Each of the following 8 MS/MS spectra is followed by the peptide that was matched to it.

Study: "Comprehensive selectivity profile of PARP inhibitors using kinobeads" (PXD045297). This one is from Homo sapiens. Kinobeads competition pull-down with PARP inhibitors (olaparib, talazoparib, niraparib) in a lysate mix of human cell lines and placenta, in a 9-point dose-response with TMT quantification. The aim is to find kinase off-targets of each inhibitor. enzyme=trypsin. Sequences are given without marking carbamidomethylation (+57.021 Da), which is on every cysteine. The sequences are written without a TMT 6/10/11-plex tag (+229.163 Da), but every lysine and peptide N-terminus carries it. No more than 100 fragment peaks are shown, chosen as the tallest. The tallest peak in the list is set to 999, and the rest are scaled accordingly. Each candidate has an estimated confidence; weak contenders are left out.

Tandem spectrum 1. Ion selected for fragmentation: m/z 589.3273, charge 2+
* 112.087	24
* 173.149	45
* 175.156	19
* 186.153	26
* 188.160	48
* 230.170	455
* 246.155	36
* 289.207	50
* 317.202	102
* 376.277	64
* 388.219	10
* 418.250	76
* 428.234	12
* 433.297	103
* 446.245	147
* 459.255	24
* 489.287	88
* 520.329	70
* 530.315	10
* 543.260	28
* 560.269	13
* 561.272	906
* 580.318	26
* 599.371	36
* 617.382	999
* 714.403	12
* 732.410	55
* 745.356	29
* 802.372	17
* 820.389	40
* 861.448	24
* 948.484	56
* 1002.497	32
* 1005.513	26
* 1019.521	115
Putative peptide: SEDPSGK
P(correct): 99%
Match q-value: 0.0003 | Precursor neutral mass: 1176.640 Da | Order not shown by the fragments: none
Peaks accounted for: 376.277: y1+; 433.297: y2+; 520.329: y3+; 617.382: y4+; 732.410: y5+; 861.448: y6+; 317.202: b1+; 446.245: b2+; 561.272: b3+; 745.356: b5+; 802.372: b6+; 599.371: y4-H2O+; 714.403: y5-H2O+; 428.234: b2-H2O+; 543.260: b3-H2O+; 289.207: a1+; 418.250: a2+; 580.318: precursor-H2O++; 230.170: whole tag

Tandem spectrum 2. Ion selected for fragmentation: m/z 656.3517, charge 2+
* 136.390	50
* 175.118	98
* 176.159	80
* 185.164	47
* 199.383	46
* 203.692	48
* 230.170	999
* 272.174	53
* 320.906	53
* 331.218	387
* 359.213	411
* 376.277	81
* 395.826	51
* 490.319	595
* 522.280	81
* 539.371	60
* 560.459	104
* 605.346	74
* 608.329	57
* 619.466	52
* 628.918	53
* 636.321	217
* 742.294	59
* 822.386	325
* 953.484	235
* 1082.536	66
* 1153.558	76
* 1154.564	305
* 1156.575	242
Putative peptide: EYNADGGK
P(correct): 99%
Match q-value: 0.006 | Precursor neutral mass: 1310.689 Da | Order not shown by the fragments: none
Peaks accounted for: 376.277: y1+; 490.319: y3+; 605.346: y4+; 953.484: y7+; 359.213: b1+; 522.280: b2+; 636.321: b3+; 822.386: b5+; 331.218: a1+; 608.329: a3+; 230.170: whole tag

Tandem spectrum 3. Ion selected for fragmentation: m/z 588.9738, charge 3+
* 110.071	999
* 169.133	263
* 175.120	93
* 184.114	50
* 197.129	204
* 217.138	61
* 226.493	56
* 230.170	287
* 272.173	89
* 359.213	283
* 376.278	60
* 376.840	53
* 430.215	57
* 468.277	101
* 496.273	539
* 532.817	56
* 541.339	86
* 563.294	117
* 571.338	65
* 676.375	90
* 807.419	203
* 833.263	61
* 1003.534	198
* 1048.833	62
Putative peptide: EHHEPVMIYQPR
P(correct): 99%
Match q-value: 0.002 | Precursor neutral mass: 1763.900 Da | Order not shown by the fragments: H3-E4, Y9-Q10
Peaks accounted for: 175.120: y1+; 272.173: y2+; 563.294: y4+; 676.375: y5+; 807.419: y6+; 1003.534: y8+; 359.213: b1+; 496.273: b2+; 430.215: b5++; 468.277: a2+; 169.133: int(PV-CO); 197.129: int(PV); 110.071: immonium H; 230.170: whole tag

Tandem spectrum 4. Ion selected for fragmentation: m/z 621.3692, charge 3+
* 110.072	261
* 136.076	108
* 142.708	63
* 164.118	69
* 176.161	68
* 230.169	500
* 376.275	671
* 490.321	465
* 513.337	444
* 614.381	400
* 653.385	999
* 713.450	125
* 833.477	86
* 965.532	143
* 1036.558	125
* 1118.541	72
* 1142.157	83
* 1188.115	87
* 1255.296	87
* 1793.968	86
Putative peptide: FLYPTNALVTHK
P(correct): 99%
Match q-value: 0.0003 | Precursor neutral mass: 1861.086 Da | Order not shown by the fragments: F1-L2, P4-N6
Peaks accounted for: 376.275: y1+; 513.337: y2+; 614.381: y3+; 713.450: y4+; 490.321: b2+; 653.385: b3+; 965.532: b6+; 1036.558: b7+; 833.477: b5-H2O+; 110.072: immonium H; 136.076: immonium Y; 230.169: whole tag

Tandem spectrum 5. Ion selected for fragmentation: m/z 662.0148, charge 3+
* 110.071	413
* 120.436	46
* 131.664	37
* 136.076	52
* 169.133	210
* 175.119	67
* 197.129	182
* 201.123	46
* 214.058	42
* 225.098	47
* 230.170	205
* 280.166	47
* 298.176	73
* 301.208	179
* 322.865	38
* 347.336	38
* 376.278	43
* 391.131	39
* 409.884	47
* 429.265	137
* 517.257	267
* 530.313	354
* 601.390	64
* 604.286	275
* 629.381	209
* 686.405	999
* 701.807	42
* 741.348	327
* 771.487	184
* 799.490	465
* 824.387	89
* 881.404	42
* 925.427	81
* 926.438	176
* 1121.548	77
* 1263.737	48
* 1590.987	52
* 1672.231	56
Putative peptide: AQTVGLPVTM[+15.9949]HSPNMR
P(correct): 99%
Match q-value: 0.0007 | Precursor neutral mass: 1983.023 Da | Order not shown by the fragments: P7-M10, P13-M15
Peaks accounted for: 175.119: y1+; 517.257: y4+; 604.286: y5+; 741.348: y6+; 301.208: b1+; 429.265: b2+; 530.313: b3+; 629.381: b4+; 686.405: b5+; 799.490: b6+; 824.387: y7-CH4SO+; 925.427: y8-CH4SO+; 1121.548: y10-CH4SO+; 601.390: a4+; 169.133: int(PV-CO); 197.129: int(PV); 201.123: int(TV); 225.098: int(HS); 280.166: int(PVT-H2O); 298.176: int(PVT); 110.071: immonium H; 230.170: whole tag

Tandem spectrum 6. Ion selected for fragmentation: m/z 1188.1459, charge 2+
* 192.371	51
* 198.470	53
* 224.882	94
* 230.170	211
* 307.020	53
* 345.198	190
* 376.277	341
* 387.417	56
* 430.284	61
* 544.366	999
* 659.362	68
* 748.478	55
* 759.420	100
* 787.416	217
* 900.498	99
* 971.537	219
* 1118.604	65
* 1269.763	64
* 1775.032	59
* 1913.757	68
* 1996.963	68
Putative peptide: DISNGALAFTPLDTADPAK
P(correct): 90%
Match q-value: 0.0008 | Precursor neutral mass: 2374.277 Da | Order not shown by the fragments: I2-N4, G5-A6, T10-D16, P17-A18
Peaks accounted for: 376.277: y1+; 544.366: y3+; 345.198: b1+; 659.362: b4+; 787.416: b6+; 900.498: b7+; 971.537: b8+; 1118.604: b9+; 430.284: a2+; 759.420: a6+; 230.170: whole tag

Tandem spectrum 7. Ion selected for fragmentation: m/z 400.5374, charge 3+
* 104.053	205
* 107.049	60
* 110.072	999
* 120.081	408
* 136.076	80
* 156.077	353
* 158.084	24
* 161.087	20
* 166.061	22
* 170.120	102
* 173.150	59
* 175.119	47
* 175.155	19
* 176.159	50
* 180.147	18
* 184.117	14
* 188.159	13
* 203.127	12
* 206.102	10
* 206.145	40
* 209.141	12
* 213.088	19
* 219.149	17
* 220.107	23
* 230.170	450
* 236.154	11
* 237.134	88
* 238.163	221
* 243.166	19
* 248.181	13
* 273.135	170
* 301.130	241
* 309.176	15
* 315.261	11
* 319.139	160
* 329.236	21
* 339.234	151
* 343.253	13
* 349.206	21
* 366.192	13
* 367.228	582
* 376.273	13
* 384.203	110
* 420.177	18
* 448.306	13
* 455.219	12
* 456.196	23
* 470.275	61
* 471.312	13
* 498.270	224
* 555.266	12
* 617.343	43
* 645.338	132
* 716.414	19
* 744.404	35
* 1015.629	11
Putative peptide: HMFVHYH
P(correct): 95%
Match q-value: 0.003 | Precursor neutral mass: 1198.590 Da | Order not shown by the fragments: none
Peaks accounted for: 156.077: y1+; 319.139: y2+; 456.196: y3+; 555.266: y4+; 367.228: b1+; 184.117: b1++; 498.270: b2+; 645.338: b3+; 744.404: b4+; 301.130: y2-H2O+; 339.234: a1+; 470.275: a2+; 617.343: a3+; 716.414: a4+; 209.141: int(VH-CO); 237.134: int(VH); 384.203: int(FVH); 104.053: immonium M; 110.072: immonium H; 120.081: immonium F; 136.076: immonium Y; 230.170: whole tag

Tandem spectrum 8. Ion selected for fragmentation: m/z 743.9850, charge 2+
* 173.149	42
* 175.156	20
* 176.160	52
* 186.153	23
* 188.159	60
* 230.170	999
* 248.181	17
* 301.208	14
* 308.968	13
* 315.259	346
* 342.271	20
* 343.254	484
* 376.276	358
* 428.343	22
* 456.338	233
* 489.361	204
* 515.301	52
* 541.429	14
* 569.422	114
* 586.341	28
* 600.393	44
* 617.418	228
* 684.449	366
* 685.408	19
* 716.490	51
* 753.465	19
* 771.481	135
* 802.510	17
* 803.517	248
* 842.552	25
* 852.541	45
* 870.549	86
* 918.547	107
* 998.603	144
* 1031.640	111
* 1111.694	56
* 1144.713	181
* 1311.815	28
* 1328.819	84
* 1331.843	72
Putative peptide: ILLDSVQLK
P(correct): 99%
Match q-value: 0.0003 | Precursor neutral mass: 1485.955 Da | Order not shown by the fragments: none
Peaks accounted for: 376.276: y1+; 489.361: y2+; 617.418: y3+; 716.490: y4+; 803.517: y5+; 918.547: y6+; 1031.640: y7+; 1144.713: y8+; 343.254: b1+; 456.338: b2+; 569.422: b3+; 684.449: b4+; 771.481: b5+; 870.549: b6+; 998.603: b7+; 1111.694: b8+; 600.393: y3-NH3+; 753.465: b5-H2O+; 852.541: b6-H2O+; 315.259: a1+; 428.343: a2+; 541.429: a3+; 842.552: a6+; 230.170: whole tag